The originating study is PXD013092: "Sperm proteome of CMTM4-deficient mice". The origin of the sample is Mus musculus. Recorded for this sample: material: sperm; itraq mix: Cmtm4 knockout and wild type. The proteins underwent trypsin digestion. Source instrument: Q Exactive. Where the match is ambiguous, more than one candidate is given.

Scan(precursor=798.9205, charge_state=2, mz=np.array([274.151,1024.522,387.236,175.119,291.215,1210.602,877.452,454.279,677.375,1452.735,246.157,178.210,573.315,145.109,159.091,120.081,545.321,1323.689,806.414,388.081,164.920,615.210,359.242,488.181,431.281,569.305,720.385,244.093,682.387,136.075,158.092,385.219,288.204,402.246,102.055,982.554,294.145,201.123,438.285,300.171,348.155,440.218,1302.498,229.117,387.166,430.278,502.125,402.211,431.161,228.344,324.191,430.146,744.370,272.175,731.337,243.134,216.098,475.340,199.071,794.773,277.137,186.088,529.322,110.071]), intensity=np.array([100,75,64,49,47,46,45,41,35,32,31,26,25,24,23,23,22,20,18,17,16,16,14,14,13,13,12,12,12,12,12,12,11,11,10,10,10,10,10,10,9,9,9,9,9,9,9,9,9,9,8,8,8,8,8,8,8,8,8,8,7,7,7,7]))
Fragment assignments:
ion	m/z
y1 +R	175.119
y2 +L	288.204
y3 +N	402.246
y5 +FQ	677.375
y6 +E	806.414
y7 +A	877.452
y8 +F	1024.522
y9 +W	1210.602
y10 +L	1323.689
b1 +[iTRAQ4plex]-E	274.151
b2 +L	387.236
b3 +W	573.315
b4 +F	720.385
y1-17	158.092
y3-17	385.219
a1	246.157
a2	359.242
a3	545.321
LW-28 internal	272.175
LW internal	300.171
FAE internal	348.155
immonium E	102.055
immonium F	120.081
immonium W	159.091
intact tag	145.109
Sequences that fit:
  [iTRAQ4plex]-ELWFAEFQNLR (0.99)
PTMs: an iTRAQ 4-plex tag on the N-terminus; Formula: C73[13C]3H109N18[15N]O19; Calculated monoisotopic mass: 1595.8218 Da; Share of listed intensity explained: 59%; Cleavages seen: 9 of 10; Taxon: Mus musculus; Observed mass: 1595.826 Da